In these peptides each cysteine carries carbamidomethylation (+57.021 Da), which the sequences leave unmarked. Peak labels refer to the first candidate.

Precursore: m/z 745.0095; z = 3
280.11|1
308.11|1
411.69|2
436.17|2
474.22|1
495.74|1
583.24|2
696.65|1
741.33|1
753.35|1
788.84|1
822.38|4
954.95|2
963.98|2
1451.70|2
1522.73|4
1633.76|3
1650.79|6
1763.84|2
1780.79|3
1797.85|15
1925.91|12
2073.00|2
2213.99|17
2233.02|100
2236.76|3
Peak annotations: y12 (1451.70); y13 (1522.73); y14 (1650.79); y15 (1797.85); y16 (1925.91); y17 (2073.00); b2 (308.11); b3 (436.17); b4 (583.24); y13-NH3^2 (753.35); y14-NH3 (1633.76); y16-NH3^2 (954.95); a2 (280.11); parent (2233.02)
Top hit: CFQFQAPHVESDEVQHFK - 0.90
Theoretical neutral mass: 2232.0058 Da | Error: +0.4 ppm | Matched intensity: 79% | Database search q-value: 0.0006 | Residues the ladder does not order: P7-K18

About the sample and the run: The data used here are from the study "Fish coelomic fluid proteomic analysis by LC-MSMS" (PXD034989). The sample: organism: Oncorhynchus mykiss. enzyme=trypsin. Mass spectrometer: timsTOF Pro.